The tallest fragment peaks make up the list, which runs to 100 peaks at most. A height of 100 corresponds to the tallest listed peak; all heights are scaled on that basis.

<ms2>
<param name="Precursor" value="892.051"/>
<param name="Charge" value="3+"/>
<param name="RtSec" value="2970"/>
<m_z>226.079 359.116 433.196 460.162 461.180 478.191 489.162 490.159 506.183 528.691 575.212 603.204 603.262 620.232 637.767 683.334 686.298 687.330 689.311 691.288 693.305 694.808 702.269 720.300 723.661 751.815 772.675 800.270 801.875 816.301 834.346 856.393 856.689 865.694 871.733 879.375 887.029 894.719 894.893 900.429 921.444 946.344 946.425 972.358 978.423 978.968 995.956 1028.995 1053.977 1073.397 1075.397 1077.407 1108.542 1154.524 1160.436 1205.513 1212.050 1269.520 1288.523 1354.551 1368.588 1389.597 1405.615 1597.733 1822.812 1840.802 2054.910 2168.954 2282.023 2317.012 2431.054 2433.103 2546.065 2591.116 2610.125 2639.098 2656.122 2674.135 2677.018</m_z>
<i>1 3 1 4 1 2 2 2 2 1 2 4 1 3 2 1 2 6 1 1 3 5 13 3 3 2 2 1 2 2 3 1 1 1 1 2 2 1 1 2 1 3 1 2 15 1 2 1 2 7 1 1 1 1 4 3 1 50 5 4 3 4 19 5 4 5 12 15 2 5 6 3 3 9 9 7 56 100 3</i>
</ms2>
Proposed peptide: QDDFNVDENTKVPVTMM(+15.99)NM(+15.99)EER
Probability correct: 35%
Alternatives: QDDFNVDENTKVPVTM(+15.99)M(+15.99)NMEER, 30%; QDDFNVDENTKVPVTM(+15.99)MNM(+15.99)EER, 30%
Localization is not certain.
From protein: Thyroxine-binding globulin (LOC116062600, A0A8D0A8G9)
Measured neutral mass: 2673.131 Da
Identified fragments under the best match:
| m/z | ion |
|---|---|
| 226.079 | b2-H2O |
| 359.116 | b3 |
| 433.196 | y3 |
| 460.162 | DENT internal |
| 478.191 | a4 |
| 489.162 | b4-NH3 |
| 506.183 | b4 |
| 528.691 | y8-NH3²⁺ |
| 603.204 | b5-NH3 |
| 620.232 | b5 |
| 694.808 | b12-NH3²⁺ |
| 702.269 | b6-NH3 |
| 772.675 | y19³⁺ |
| 816.301 | b7-H2O |
| 856.393 | y14²⁺ |
| 946.344 | b8-NH3 |
| 946.425 | y16-CH4SO²⁺ |
| 972.358 | y7 |
| 978.423 | y16²⁺ |
| 1073.397 | y8 |
| 1077.407 | b9 |
| 1160.436 | b10-H2O |
| 1269.520 | y10 |
| 1288.523 | b11-H2O |
| 1368.588 | y11 |
| 1405.615 | b12 |
| 1597.733 | y13 |
| 1822.812 | y15-H2O |
| 1840.802 | y15 |
| 2054.910 | y17 |
| 2168.954 | y18 |
| 2431.054 | y20 |
| 2546.065 | y21 |
| 2674.135 | prec |

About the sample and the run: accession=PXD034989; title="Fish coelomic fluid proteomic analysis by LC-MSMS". The digesting enzyme was trypsin. Which instrument? timsTOF Pro.